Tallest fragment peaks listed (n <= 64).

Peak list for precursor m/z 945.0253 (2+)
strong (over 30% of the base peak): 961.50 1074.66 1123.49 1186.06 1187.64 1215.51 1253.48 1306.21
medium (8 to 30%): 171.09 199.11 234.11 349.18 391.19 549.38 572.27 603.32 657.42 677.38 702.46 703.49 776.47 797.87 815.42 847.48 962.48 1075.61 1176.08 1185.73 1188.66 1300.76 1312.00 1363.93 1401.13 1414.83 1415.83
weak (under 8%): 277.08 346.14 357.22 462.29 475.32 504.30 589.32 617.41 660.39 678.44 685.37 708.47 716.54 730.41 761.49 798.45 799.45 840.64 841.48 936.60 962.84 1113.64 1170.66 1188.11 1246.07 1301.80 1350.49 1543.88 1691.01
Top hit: VVFENLLLNAVQSIDSK (confidence 99%)
Mods: none
Elemental formula: C85H141N21O27
Monoisotopic mass: 1888.0306 Da
Intensity explained: 50%
Cleavages seen: 14 of 16
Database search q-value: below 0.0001
Protein: Histidine kinase (Nmar_1247, A9A1G4)
Location: 445-461
Protein's organism: Nitrosopumilus maritimus
Observed mass: 1888.036 Da
Fragment ions: y2+ at 234.11, y3+ at 349.18, y4+ at 462.29, y5+ at 549.38, y6+ at 677.38, y7+ at 776.47, y8+ at 847.48, y9+ at 961.50, y10+ at 1074.66, y11+ at 1187.64, y12+ at 1300.76, y13+ at 1414.83, y14+ at 1543.88, y15+ at 1691.01, b2+ at 199.11, b3+ at 346.14, b4+ at 475.32, b5+ at 589.32, b6+ at 702.46, b7+ at 815.42, b10+ at 1113.64, y6-NH3+ at 660.39, y11-NH3+ at 1170.66, b5-NH3+ at 572.27, b6-NH3+ at 685.37, b7-NH3+ at 798.45, a2+ at 171.09, y6+ iso1 at 678.44, b6+ iso1 at 703.49, b7-NH3+ iso1 at 799.45, y9+ iso1 at 962.48, y10+ iso1 at 1075.61, y12+ iso1 at 1301.80, y13+ iso1 at 1415.83

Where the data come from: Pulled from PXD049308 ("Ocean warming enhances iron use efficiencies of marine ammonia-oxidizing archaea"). This one is from Nitrosopumilus maritimus SCM1. Conditions of this sample: strain: SCM1; material: whole cells; medium: trace metal clean medium with 1 mM ammonia. The protease used was trypsin. Analysis was carried out on Orbitrap Fusion. Fragment tolerance: 0.5 m/z.